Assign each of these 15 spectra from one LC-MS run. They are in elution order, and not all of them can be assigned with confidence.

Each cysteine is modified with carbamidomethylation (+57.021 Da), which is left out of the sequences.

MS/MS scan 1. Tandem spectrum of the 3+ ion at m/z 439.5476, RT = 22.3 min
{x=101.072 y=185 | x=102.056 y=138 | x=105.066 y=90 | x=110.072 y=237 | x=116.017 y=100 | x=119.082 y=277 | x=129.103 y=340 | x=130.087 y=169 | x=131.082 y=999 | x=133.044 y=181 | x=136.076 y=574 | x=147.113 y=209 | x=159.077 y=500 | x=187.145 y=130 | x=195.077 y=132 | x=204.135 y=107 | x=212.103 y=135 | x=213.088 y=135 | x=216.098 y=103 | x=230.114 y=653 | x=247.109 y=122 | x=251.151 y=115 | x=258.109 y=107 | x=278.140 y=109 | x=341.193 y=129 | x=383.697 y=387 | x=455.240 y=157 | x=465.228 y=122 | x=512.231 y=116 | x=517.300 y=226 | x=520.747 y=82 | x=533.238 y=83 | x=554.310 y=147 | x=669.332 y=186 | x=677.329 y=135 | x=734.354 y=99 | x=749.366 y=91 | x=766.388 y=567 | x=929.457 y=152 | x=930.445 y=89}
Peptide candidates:
- SATQYPDVNHGK [0.99]
Termini: one end was not made by the enzyme
Ion assignments: a2 = 131.082, int. TQ = 230.114, Imm-Y = 136.076, y7 = 766.388, b2 = 159.077, y7^2+ = 383.697, y1-H2O = 129.103, Imm-H = 110.072, y1 = 147.113, y6 = 669.332, Imm-Q = 101.072, y1-NH3 = 130.087, y4 = 455.240, y8 = 929.457, y5 = 554.310, int. TQ-H2O = 212.103, int. PD = 213.088, y3 = 341.193, y8^2+ = 465.228, y2 = 204.135, y7-NH3 = 749.366, b5-H2O = 533.238, y9-NH3^2+ = 520.747

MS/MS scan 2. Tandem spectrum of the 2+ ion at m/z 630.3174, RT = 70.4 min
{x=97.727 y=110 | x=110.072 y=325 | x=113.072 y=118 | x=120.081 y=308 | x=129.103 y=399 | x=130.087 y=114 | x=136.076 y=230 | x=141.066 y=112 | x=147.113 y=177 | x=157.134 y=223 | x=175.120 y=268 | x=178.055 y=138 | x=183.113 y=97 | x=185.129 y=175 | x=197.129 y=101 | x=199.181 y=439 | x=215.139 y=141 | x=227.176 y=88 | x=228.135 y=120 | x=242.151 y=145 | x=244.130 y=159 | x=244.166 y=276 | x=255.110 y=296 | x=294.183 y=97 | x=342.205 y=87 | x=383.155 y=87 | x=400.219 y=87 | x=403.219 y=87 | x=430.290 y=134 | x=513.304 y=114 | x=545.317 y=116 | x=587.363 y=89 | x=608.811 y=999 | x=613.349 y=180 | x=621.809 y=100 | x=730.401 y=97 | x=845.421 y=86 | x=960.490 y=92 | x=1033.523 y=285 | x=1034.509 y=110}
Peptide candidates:
- (+43.01)-PNLTMDDVRR [0.85]
- something else [0.15]
Ion assignments: b2 = 255.110, y1 = 175.120, y3 = 430.290, a1 = 113.072, y4 = 545.317, b1 = 141.066

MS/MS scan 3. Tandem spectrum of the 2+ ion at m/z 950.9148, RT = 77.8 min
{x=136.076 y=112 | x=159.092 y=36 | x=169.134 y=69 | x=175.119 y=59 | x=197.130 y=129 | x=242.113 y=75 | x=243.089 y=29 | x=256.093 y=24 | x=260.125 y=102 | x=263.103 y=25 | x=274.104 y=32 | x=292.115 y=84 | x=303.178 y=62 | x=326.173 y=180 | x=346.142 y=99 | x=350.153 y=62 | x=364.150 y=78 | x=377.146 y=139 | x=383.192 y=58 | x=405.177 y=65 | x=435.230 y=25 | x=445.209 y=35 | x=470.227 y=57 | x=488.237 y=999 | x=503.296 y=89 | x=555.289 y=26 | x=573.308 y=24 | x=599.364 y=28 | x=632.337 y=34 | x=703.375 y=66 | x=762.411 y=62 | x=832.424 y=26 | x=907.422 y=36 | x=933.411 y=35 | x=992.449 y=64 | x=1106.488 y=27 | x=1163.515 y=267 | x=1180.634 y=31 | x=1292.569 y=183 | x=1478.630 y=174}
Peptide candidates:
- SATYWEGNCEAESLQR [0.99]
Termini: one end was not made by the enzyme
Ion assignments: y10 = 1163.515, y11 = 1292.569, y12 = 1478.630, Imm-Y = 136.076, b3 = 260.125, y4 = 503.296, b3-H2O = 242.113, y6 = 703.375, b4-H2O = 405.177, y8 = 992.449, y2 = 303.178, y1 = 175.119, Imm-W = 159.092, y5 = 632.337, y9 = 1106.488, y7 = 832.424

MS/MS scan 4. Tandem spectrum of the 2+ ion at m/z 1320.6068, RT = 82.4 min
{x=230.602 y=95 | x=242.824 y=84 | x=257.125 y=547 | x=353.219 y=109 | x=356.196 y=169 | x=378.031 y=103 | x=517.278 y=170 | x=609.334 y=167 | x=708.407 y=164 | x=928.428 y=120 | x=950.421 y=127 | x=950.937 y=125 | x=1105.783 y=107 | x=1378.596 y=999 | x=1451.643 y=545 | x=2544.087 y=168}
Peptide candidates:
- AGQVPGVVPTQQSHDEEEMEVTNGT picked at isotope +1 [0.45]
- AGQVPGVVPTQQSHDEEEMEVTN(+0.98)GT [0.15]
- something else [0.40]
A deamidated peptide is hard to tell from a heavier isotope of the unmodified one.
Ion assignments, assuming the first: b3 = 257.125, b4 = 356.196, b7 = 609.334, b8 = 708.407, int. VPGV = 353.219

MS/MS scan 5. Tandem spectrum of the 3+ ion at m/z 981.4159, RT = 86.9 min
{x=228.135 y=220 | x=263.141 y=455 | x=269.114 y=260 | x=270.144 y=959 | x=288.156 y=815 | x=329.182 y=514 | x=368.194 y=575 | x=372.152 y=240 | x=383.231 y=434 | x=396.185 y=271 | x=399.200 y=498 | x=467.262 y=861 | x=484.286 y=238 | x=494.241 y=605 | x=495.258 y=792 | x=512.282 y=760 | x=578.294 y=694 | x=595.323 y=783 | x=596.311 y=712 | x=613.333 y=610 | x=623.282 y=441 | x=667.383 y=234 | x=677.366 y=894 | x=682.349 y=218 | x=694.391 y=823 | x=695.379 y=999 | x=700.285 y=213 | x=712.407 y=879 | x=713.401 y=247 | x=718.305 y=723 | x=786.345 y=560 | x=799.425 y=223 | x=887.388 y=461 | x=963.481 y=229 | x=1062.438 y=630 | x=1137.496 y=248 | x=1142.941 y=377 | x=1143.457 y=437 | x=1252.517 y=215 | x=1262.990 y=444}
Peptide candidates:
- SISLQ(+0.98)ECPADKANCDDSYTYEGFDR [0.35]
- SISLQECPADKAN(+0.98)CDDSYTYEGFDR [0.35]
- SISLQECPADKANCDDSYTYEGFDR picked at isotope +1 [0.20]
A deamidated peptide is hard to tell from a heavier isotope of the unmodified one.
Ion assignments, assuming the first: b3-H2O = 270.144, b3 = 288.156, y18^2+ = 1062.438, y4 = 494.241, y6 = 786.345, y7 = 887.388, y21-NH3^2+ = 1262.990, y5 = 623.282, b4-H2O = 383.231, y9 = 1137.496, y10 = 1252.517

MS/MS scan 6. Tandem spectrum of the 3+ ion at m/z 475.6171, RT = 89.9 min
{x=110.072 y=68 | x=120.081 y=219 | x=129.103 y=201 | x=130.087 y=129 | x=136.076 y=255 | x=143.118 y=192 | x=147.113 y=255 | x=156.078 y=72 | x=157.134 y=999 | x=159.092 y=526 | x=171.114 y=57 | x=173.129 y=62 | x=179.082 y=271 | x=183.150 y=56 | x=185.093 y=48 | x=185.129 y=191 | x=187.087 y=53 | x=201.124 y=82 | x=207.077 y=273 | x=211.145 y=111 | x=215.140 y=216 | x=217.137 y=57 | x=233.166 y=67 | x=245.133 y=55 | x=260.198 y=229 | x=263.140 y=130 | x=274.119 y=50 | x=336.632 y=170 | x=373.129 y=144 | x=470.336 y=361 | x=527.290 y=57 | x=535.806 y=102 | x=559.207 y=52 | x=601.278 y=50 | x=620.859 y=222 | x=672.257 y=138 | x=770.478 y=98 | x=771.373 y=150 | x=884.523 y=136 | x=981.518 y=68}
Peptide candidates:
- ALGLWNGKDPIIK [0.99]
Termini: one end was not made by the enzyme
Ion assignments: a2 = 157.134, Imm-W = 159.092, y4 = 470.336, y1 = 147.113, y2 = 260.198, y11^2+ = 620.859, y1-H2O = 129.103, int. LG-CO = 143.118, b2 = 185.129, y8 = 884.523, y1-NH3 = 130.087, int. PI = 211.145, y9^2+ = 535.806, y7 = 770.478, y9-NH3^2+ = 527.290, int. LG = 171.114, int. PI-CO = 183.150

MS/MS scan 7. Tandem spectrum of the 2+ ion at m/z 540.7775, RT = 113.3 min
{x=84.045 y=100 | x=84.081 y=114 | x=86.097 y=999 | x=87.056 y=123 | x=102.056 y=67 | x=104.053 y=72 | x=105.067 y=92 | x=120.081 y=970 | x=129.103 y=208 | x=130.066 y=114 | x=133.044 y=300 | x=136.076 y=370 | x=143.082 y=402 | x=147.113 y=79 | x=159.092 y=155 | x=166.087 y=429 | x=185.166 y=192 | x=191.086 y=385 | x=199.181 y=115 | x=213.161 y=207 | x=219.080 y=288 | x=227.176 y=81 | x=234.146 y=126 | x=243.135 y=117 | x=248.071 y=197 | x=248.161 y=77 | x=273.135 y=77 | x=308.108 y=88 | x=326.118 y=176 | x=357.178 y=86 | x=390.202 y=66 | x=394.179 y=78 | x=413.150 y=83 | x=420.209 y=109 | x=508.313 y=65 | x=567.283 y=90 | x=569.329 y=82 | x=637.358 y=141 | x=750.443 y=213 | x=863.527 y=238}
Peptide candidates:
- VLLENVSCF [0.99]
Termini: one end was not made by the enzyme
Ion assignments: Imm-L/I = 86.097, Imm-F = 120.081, y1 = 166.087, Imm-C(cam) = 133.044, b2 = 213.161, a2 = 185.166, y2 = 326.118, Imm-N = 87.056, Imm-E-H2O = 84.045, y2-H2O = 308.108, int. LEN = 357.178, y3 = 413.150, b5 = 569.329, Imm-E = 102.056

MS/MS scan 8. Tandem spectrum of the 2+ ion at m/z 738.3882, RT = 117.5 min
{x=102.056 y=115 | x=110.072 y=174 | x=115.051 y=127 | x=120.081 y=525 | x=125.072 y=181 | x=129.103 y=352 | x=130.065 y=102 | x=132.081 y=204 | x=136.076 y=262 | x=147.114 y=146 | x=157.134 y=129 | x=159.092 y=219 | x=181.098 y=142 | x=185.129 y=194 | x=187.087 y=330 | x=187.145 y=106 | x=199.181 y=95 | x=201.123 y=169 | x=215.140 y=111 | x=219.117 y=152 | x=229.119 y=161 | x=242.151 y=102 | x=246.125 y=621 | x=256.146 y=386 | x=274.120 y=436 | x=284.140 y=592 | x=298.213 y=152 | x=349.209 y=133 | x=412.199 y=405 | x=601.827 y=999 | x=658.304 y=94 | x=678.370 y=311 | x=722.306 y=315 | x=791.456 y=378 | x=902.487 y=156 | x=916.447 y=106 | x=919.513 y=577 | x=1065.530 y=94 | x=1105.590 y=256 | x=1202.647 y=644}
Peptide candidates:
- SWPWQISLETTK [0.99]
Termini: one end was not made by the enzyme
Ion assignments: y10^2+ = 601.827, y10 = 1202.647, a2 = 246.125, int. WP = 284.140, y8 = 919.513, b2 = 274.120, int. PWQ = 412.199, int. WP-CO = 256.146, y7 = 791.456, y1-H2O = 129.103, y6 = 678.370, y9 = 1105.590, Imm-W = 159.092, int. IS = 201.123, y8-NH3 = 902.487, y1 = 147.114, y3 = 349.209, Imm-E = 102.056, int. QI = 242.151

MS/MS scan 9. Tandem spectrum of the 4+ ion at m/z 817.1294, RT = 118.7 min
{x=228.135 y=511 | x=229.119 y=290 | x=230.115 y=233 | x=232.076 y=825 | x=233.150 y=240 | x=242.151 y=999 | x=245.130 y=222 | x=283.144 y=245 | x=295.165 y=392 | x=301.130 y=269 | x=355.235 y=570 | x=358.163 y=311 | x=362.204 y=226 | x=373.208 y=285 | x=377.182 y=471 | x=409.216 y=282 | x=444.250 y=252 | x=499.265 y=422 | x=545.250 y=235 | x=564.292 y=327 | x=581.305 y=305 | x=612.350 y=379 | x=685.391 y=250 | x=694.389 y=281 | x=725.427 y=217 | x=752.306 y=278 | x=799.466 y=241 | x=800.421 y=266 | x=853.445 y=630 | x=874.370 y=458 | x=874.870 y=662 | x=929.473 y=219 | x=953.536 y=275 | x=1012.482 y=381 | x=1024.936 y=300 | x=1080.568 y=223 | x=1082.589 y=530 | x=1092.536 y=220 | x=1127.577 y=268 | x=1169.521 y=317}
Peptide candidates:
- ACNCGPDECKASDLYAEQLEDLLIHSAGK picked at isotope +1 [0.85]
- something else [0.15]
Ion assignments: b2 = 232.076, y10 = 1082.589, y5 = 499.265, y6 = 612.350, int. LED = 358.163, y9 = 953.536, y4 = 362.204, y7 = 725.427

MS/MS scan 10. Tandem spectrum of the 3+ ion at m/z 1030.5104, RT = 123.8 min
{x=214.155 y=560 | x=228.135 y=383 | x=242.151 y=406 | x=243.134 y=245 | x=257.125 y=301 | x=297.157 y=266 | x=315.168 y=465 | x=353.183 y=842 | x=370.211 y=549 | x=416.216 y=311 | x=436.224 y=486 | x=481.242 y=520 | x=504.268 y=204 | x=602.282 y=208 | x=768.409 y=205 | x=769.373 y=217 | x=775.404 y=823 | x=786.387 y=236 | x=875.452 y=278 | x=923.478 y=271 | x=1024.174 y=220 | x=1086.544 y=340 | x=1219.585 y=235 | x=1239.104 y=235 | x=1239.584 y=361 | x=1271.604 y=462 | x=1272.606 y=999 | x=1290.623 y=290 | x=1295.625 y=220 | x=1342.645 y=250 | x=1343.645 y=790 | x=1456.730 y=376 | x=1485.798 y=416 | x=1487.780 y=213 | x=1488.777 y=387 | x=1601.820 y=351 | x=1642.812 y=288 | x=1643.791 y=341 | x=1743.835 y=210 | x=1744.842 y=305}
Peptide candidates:
- QLQQLEDDLDAAESKLADTQGQLTEAEK picked at isotope +2 [0.80]
- QLQQ(+0.98)LEDDLDAAESKLADTQGQLTEAEK picked at isotope +1 [0.05]
- something else [0.15]
A deamidated peptide is hard to tell from a heavier isotope of the unmodified one.
Ion assignments, assuming the first: y12-H2O = 1272.606, b3-NH3 = 353.183, a2 = 214.155, b3 = 370.211, b4-NH3 = 481.242, b2 = 242.151, y15-NH3 = 1601.820, y10-H2O = 1086.544, int. AESK = 416.216, int. QQ = 257.125, y12 = 1290.623, y8 = 875.452, int. LE = 243.134, y11 = 1219.585, precursor-NH3^3+ = 1024.174, y24^2+ = 1295.625

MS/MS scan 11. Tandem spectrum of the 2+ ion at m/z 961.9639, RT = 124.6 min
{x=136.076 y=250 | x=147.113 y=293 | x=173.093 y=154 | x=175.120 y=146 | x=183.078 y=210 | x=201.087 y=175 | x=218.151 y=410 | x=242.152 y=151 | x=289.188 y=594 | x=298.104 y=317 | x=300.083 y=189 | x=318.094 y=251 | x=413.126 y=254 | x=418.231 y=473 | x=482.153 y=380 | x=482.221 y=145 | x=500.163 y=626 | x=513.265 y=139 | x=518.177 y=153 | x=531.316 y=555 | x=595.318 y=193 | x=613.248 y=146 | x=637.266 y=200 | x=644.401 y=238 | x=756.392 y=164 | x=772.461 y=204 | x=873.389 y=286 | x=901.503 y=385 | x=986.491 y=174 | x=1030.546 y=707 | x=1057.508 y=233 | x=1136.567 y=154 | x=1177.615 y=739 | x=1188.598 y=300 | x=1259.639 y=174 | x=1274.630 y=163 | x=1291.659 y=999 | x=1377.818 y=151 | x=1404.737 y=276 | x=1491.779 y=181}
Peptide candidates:
- EADDSLNFEEQILEAAK picked at isotope +1 [0.99]
Ion assignments: y11 = 1291.659, y10 = 1177.615, y9 = 1030.546, b5-H2O = 500.163, y3 = 289.188, y5 = 531.316, y4 = 418.231, y2 = 218.151, y8 = 901.503, b3-H2O = 298.104, y1 = 147.113, y12 = 1404.737, int. DDS = 318.094, y6 = 644.401, b2-H2O = 183.078, y7 = 772.461, int. DDS-H2O = 300.083, y13 = 1491.779, b2 = 201.087, y11-NH3 = 1274.630, a2 = 173.093, b5 = 518.177, int. QI = 242.152, b6-H2O = 613.248

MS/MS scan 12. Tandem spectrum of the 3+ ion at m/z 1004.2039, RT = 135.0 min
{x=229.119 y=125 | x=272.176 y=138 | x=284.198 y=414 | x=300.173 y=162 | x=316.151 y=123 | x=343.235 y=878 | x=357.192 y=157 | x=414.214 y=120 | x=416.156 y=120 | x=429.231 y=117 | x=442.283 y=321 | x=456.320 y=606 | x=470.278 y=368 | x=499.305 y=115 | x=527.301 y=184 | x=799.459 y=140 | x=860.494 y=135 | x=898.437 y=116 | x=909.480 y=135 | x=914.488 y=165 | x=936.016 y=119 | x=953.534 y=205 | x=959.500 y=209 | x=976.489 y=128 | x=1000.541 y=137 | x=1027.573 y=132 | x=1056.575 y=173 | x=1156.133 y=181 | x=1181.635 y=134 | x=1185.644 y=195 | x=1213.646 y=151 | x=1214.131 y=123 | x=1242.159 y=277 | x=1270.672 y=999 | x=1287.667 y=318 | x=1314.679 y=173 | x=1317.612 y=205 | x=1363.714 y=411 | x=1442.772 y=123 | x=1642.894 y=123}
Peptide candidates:
- LGIWGGDAQLENLSLKESALDDLDLPVK picked at isotope +1 [0.99]
Ion assignments: y24^2+ = 1270.672, y3 = 343.235, y4 = 456.320, b3 = 284.198, y25^2+ = 1363.714, b4 = 470.278, a4 = 442.283, y23^2+ = 1242.159, y11 = 1185.644, b5 = 527.301, y21^2+ = 1156.133, y12 = 1314.679, y19^2+ = 1056.575, y8 = 914.488, int. IW = 300.173, int. GIW = 357.192, y22^2+ = 1213.646, y7 = 799.459, int. IW-CO = 272.176, y9 = 1027.573, int. LD = 229.119, y15 = 1642.894, y13 = 1442.772, int. GIWG = 414.214, int. WGGD = 416.156, b9 = 898.437, a5 = 499.305

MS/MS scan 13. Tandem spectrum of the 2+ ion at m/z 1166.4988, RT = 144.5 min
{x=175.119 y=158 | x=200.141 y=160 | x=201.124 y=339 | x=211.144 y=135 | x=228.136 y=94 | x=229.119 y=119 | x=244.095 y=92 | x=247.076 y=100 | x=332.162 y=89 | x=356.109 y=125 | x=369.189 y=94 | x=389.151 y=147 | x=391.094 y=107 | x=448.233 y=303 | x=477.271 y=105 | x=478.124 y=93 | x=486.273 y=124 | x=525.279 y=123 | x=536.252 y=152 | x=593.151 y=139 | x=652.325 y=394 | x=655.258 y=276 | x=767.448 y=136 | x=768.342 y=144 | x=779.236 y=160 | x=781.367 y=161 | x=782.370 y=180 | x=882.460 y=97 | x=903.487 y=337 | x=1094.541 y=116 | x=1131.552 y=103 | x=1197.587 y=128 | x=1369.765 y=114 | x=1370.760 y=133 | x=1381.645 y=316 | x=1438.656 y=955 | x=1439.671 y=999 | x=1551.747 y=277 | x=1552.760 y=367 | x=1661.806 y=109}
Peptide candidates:
- DSCDDWLGGETEALEGFSWR picked at isotope +2 [0.99]
Ion assignments: y13 isotope = 1439.671, y13 = 1438.656, y5 = 652.325, y14 isotope = 1552.760, y12 = 1381.645, y3 = 448.233, y14 = 1551.747, y6 isotope = 782.370, y6 = 781.367, b6 = 779.236, y1 = 175.119, b5 = 593.151, y9 = 1094.541, int. CDD = 391.094, int. LGG = 228.136, b4 = 478.124, int. GGE = 244.095

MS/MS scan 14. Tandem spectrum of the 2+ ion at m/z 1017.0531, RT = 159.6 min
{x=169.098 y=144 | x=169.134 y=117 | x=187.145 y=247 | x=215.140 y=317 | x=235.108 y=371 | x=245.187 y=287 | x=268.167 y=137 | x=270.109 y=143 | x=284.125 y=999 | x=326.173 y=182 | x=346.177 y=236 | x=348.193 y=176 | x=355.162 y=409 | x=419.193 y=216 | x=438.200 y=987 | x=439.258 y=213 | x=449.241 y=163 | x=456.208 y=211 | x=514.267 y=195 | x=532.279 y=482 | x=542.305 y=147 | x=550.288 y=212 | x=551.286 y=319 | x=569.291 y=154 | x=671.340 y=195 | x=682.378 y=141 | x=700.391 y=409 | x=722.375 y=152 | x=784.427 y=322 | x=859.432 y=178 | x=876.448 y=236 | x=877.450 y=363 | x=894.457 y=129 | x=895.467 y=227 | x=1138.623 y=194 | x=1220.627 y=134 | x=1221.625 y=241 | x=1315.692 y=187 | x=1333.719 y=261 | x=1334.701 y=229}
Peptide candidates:
- YALTTPFTPVELPADATLL [0.90]
Termini: one end was not made by the enzyme
Ion assignments: int. PAD = 284.125, b5-H2O = 532.279, y7 = 700.391, int. PADA = 355.162, b2 = 235.108, b8-H2O = 877.450, y2 = 245.187, b12 = 1333.719, int. TPF = 346.177, b8 = 895.467, int. PVEL = 439.258, b5 = 550.288, int. PADAT = 456.208, int. PFTPVE = 671.340, b12-H2O = 1315.692, int. PVE = 326.173, b3 = 348.193, b4 = 449.241, int. PADATL = 569.291, y7-H2O = 682.378, b11 = 1220.627

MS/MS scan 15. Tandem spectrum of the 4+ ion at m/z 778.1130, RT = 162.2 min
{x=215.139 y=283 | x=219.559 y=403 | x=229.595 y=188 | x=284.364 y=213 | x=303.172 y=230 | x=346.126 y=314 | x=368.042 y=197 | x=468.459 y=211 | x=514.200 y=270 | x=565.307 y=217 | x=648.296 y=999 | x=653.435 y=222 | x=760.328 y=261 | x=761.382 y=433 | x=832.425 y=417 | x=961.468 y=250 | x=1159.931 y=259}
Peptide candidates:
- M(+15.99)ATAADELHTDFEAATEDVIEALEDTQR picked at isotope +1 [0.60]
- something else [0.40]
Ion assignments: y5 = 648.296, y6 = 761.382, y7 = 832.425, int. TED = 346.126, b14^2+ = 760.328, y8 = 961.468, y2 = 303.172

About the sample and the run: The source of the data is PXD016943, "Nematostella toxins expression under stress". Species sampled: Nematostella vectensis. Sample details: material: whole polyps (3 females pooled); strain: North Carolina population; treatment: control (20 °C, normal conditions). Cleaved with trypsin. The fragmentation method was HCD, and the measurements were made on Q Exactive.